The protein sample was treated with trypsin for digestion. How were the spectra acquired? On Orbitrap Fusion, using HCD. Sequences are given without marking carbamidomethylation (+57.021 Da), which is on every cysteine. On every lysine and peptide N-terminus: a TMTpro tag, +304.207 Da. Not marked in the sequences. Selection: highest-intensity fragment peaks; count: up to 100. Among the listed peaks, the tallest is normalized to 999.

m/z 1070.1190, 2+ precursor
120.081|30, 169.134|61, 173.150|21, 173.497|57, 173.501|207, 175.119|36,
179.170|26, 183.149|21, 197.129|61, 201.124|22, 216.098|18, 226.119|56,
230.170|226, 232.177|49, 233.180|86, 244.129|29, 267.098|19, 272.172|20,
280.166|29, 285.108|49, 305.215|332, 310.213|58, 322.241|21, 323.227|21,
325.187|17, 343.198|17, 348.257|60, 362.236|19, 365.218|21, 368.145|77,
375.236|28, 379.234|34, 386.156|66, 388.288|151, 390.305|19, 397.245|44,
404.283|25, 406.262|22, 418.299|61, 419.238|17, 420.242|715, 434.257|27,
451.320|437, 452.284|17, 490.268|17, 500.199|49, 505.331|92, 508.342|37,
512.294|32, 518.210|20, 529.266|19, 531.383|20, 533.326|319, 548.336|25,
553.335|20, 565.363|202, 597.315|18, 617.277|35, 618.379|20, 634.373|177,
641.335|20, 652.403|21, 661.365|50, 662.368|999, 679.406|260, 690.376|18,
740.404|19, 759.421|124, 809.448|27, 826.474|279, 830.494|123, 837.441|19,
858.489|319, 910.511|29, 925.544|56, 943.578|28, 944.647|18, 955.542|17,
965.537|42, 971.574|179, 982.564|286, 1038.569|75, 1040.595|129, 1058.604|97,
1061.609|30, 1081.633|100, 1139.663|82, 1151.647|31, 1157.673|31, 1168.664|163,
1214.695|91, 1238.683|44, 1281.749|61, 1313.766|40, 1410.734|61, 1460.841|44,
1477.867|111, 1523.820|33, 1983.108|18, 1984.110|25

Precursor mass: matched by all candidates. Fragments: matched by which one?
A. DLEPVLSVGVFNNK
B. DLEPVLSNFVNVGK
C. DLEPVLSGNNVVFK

Option A: DLEPVLSVGVFNNK.

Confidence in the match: very strong, 99%
Labelled peaks: y1 = 451.32 | y2 = 565.36 | y3 = 679.41 | y4 = 826.47 | y5 = 925.54 | y6 = 982.56 | y7 = 1081.63 | y8 = 1168.66 | y9 = 1281.75 | y11 = 1477.87 | b1 = 420.24 | b2 = 533.33 | b3 = 662.37 | b4 = 759.42 | b5 = 858.49 | b6 = 971.57 | b7 = 1058.60 | b8 = 1157.67 | b9 = 1214.70 | b10 = 1313.77 | b11 = 1460.84 | y2-NH3 = 548.34 | y4-NH3 = 809.45 | y6-NH3 = 965.54 | y8-NH3 = 1151.65 | b7-H2O = 1040.60 | b8-H2O = 1139.66 | a2 = 505.33 | a3 = 634.37 | a5 = 830.49 | a6 = 943.58 | precursor-NH3 2+ = 1061.61 | int PV-CO = 169.13 | int PV = 197.13 | int LS = 201.12 | int SVG-H2O = 226.12 | int SVG = 244.13 | int PVL = 310.21 | int SVGV = 343.20 | int PVLS = 397.25 | int PVLSVG = 553.34 | imm(F) = 120.08 | intact tag = 305.22